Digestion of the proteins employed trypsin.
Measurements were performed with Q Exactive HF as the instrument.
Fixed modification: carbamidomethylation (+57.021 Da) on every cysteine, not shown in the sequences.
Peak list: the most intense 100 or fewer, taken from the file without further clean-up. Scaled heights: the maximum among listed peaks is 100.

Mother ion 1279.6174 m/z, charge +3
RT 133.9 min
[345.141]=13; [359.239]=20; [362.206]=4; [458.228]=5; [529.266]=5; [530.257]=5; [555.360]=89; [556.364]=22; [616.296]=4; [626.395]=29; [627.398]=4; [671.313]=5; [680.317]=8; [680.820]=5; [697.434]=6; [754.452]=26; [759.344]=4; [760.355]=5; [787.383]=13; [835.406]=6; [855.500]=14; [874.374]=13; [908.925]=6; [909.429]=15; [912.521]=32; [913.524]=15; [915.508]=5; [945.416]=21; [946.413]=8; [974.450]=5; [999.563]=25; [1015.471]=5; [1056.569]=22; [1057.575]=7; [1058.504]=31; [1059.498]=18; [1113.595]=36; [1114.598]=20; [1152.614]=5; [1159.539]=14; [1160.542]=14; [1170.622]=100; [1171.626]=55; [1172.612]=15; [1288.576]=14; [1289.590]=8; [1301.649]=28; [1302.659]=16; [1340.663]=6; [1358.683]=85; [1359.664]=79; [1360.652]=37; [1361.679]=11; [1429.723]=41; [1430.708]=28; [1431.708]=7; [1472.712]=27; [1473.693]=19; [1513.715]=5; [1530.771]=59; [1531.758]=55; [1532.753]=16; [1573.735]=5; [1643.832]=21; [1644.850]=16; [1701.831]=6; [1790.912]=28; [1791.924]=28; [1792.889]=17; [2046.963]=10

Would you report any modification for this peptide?
No, nothing to report.

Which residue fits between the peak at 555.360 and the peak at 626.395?
With a residue mass of 71.037, alanine (A) matches the gap of 71.035.

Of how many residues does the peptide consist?
40 residues.

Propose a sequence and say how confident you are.
1. KAAEESEEALTEALTGADMVFITAGMGGGSGTGAAPVIAR, probability 0.90

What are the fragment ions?
345.14 internal TGAD | 359.24 y3 | 362.21 internal FIT | 529.27 b5 | 555.36 y5 | 556.36 y5 isotope | 616.30 b6 | 626.40 y6 | 627.40 y6 isotope | 671.31 b13-H2O^2 | 680.32 b13^2 | 680.82 b13^2 isotope | 697.43 y7 | 754.45 y8 | 787.38 b15^2 | 855.50 y9 | 874.37 b8 | 908.93 b18^2 | 912.52 y10 | 913.52 y10 isotope | 945.42 b9 | 946.41 b9 isotope | 974.45 b19^2 | 999.56 y11 | 1015.47 b20-NH3^2 | 1056.57 y12 | 1057.58 y12 isotope | 1058.50 b10 | 1059.50 b10 isotope | 1113.60 y13 | 1114.60 y13 isotope | 1152.61 y14-H2O | 1159.54 b11 | 1160.54 b11 isotope | 1170.62 y14 | 1171.63 y14 isotope | 1288.58 b12 | 1289.59 b12 isotope | 1301.65 y15 | 1302.66 y15 isotope | 1340.66 y16-H2O | 1358.68 y16 | 1429.72 y17 | 1472.71 b14 | 1513.72 y18-NH3 | 1530.77 y18 | 1573.74 b15 | 1643.83 y19 | 1701.83 b17 | 1790.91 y20 | 1791.92 y20 isotope | 2046.96 b20